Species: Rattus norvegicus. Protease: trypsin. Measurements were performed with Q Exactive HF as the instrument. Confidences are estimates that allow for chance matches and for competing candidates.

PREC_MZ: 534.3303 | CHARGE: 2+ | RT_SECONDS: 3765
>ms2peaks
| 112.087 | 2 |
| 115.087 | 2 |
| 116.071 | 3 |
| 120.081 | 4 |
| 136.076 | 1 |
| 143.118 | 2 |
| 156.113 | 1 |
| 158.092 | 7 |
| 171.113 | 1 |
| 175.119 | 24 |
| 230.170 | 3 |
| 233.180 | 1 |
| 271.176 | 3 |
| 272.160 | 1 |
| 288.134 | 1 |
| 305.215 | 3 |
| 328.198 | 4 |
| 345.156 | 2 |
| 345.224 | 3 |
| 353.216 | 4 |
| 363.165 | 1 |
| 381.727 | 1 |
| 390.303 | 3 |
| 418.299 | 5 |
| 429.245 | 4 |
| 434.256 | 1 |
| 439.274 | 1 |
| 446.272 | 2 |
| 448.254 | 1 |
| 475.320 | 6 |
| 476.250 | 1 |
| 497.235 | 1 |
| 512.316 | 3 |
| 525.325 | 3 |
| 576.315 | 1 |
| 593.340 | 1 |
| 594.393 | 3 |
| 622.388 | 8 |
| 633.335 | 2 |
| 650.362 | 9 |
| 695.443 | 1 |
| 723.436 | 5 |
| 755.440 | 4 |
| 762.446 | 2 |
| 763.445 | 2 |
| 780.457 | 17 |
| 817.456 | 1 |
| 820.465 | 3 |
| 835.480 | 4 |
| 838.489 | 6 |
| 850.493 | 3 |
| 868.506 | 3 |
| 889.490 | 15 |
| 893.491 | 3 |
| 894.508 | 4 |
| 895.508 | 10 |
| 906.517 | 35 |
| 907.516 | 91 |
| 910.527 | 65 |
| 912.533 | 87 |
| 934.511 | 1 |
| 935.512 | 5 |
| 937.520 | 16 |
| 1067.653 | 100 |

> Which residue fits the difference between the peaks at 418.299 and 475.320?
The gap amounts to 57.021; the matching residue is glycine (G) at residue mass 57.021.

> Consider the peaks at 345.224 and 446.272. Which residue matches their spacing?
The residue matching the gap of 101.048 is threonine (T), residue mass 101.048.

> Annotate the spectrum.
175.119 y1
345.224 y3
446.272 y4
593.340 y5
650.362 y6
418.299 b1
475.320 b2
622.388 b3
723.436 b4
780.457 b5
158.092 y1-NH3
271.176 y2-NH3
328.198 y3-NH3
429.245 y4-NH3
576.315 y5-NH3
633.335 y6-NH3
762.446 b5-H2O
390.303 a1
594.393 a3
695.443 a4
525.325 prec-H2O++
1067.653 prec
112.087 imm(R-NH3)
120.081 imm(F)
305.215 cleaved tag

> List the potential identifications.
[TMTpro]-LGFTGLR, probability 99%